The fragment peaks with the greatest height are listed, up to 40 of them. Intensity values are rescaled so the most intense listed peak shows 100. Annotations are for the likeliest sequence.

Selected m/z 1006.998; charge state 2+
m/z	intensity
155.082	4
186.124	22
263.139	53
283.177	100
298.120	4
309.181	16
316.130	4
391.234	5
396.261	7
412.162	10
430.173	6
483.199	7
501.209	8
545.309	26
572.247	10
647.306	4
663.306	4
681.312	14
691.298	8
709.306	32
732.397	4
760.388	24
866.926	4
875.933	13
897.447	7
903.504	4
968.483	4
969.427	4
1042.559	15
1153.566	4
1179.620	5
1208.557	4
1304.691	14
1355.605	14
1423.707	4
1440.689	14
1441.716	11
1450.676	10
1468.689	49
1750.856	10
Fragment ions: y2 263.139 | y3 391.234 | y5 545.309 | y11 1304.691 | b2 316.130 | b3 430.173 | b4 501.209 | b5 572.247 | b6 709.306 | b8 969.427 | b11 1355.605 | b12 1468.689 | b15 1750.856 | b15 2+ 875.933 | b2-H2O 298.120 | b3-H2O 412.162 | b4-H2O 483.199 | b6-H2O 691.298 | b10-H2O 1208.557 | b12-H2O 1450.676 | b15-H2O 2+ 866.926 | a6 681.312 | a12 1440.689 | int PG 155.082 | int GK 186.124 | int PGK 283.177 | int LPGK 396.261 | int PYKEE 647.306 | int PYKEEL 760.388
Peptide call: EWNAAHPYKEELPGKPF (confident, 99%)
Formula: C95H133N23O26
Theoretical neutral mass: 2011.9792 Da
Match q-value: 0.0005
Taxon: Hermetia illucens
Measured neutral mass: 2011.981 Da

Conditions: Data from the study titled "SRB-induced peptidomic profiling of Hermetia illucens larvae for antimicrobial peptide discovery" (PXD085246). Taxon: Hermetia illucens. Recorded for this sample: material: whole larvae; time: fifth-instar larvae, 24 h after challenge; treatment: untreated control; extract: 8 M urea lysate, ultrafiltration filtrate (peptides). Take into account that no protease digestion was applied to these peptides. Acquired on Q Exactive HF-X with HCD.